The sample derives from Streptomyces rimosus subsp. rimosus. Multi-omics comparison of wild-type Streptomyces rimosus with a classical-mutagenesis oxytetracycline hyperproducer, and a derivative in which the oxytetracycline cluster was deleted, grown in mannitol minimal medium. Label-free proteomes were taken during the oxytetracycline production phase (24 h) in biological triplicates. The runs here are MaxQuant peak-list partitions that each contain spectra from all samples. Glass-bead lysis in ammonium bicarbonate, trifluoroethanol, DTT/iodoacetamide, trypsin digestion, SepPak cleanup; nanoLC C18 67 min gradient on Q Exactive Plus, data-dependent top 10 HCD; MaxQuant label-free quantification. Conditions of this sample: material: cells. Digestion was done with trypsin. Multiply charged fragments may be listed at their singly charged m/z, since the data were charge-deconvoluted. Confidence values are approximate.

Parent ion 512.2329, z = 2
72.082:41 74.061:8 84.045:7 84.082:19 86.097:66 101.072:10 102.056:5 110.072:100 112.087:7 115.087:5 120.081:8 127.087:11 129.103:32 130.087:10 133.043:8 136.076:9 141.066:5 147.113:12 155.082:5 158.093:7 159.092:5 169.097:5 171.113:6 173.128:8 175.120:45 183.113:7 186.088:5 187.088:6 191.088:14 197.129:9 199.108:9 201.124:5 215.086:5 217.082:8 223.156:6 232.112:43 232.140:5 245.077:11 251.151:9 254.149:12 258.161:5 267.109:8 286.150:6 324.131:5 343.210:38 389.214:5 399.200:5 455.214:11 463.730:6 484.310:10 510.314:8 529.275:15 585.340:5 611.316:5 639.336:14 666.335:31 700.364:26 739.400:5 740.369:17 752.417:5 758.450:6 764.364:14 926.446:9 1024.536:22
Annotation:
  175.120 y1
  389.214 y3
  764.364 y6
  158.093 y1-NH3
  585.340 y5-CH4SO
  700.364 y6-CH4SO
  133.043 a1
  232.112 a2
  72.082 imm. V
  86.097 imm. L/I
  112.087 imm. R-NH3
Assignment: C(cam)VDM(ox)IVDR
ID confidence: 90%
Modified residues: carbamidomethylation on C1 and oxidation on M4; Calculated monoisotopic mass: 1022.4525 Da; Explained intensity: 30%; Bond coverage: 3 of 7; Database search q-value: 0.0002; Organism: Streptomyces rimosus; Precursor neutral mass: 1022.451 Da; Order not shown by the fragments: C1-V2, D3-I5, V6-D7